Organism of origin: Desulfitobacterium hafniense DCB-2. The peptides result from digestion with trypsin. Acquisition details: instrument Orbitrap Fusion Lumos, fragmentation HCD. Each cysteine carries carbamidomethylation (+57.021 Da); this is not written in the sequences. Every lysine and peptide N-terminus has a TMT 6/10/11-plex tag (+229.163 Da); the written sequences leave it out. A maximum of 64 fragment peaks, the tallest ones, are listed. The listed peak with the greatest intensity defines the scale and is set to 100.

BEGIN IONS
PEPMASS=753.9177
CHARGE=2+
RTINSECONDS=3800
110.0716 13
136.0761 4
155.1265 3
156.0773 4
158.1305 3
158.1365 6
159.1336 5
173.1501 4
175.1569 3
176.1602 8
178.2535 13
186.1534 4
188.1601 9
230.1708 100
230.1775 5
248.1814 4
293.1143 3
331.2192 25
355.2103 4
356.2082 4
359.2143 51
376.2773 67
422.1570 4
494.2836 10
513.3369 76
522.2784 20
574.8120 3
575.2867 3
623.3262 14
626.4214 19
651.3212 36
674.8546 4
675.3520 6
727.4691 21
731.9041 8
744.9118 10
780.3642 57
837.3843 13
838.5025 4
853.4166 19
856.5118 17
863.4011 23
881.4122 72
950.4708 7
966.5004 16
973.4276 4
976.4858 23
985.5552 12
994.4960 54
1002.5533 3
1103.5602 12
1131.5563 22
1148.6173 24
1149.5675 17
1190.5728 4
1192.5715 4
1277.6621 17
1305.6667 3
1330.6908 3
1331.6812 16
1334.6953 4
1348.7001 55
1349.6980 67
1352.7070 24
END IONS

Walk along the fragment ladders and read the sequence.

Precursor (2+) at m/z 753.9177: neutral mass 1505.821 Da.

In the y series, reading runs from the C-terminus and begins at water plus a proton (19.018):
y1 376.2773: +357.2595 = K(+229.16)
y2 513.3369: +137.0596 = H
y3 626.4214: +113.0845 = L/I
y4 727.4691: +101.0477 = T
y5 856.5118: +129.0427 = E
y6 985.5552: +129.0434 = E
y7 1148.6173: +163.0621 = Y
Intact peptide (MH+) less the final y ion: 358.21 = E with the terminal +229.16

b ions, from the N-terminus, starting at a proton (1.007):
b1 359.2143: +358.2070 = E with the terminal +229.16
b2 522.2784: +163.0641 = Y
b3 651.3212: +129.0428 = E
b4 780.3642: +129.0430 = E
b5 881.4122: +101.0480 = T
b6 994.4960: +113.0838 = L/I
b7 1131.5563: +137.0603 = H
Subtracting water and the last b ion from MH+: 357.26 = K(+229.16)

Spectrum assigned to EYEETLHK (calc. 1505.813 Da). Telling L from I takes more than these masses.

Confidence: almost certain, 99%
Peak assignments:
mz,ion
110.07,immonium H
136.08,immonium Y
230.17,cleaved tag
293.11,internal YE
331.22,a1
359.21,b1
376.28,y1
422.16,internal YEE
494.28,a2
513.34,y2
522.28,b2
574.81,y7^2
623.33,a3
626.42,y3
651.32,b3
727.47,y4
744.91,parent-H2O^2
780.36,b4
838.50,y5-H2O
853.42,a5
856.51,y5
863.40,b5-H2O
881.41,b5
966.50,a6
976.49,b6-H2O
985.56,y6
994.50,b6
1103.56,a7
1131.56,b7
1148.62,y7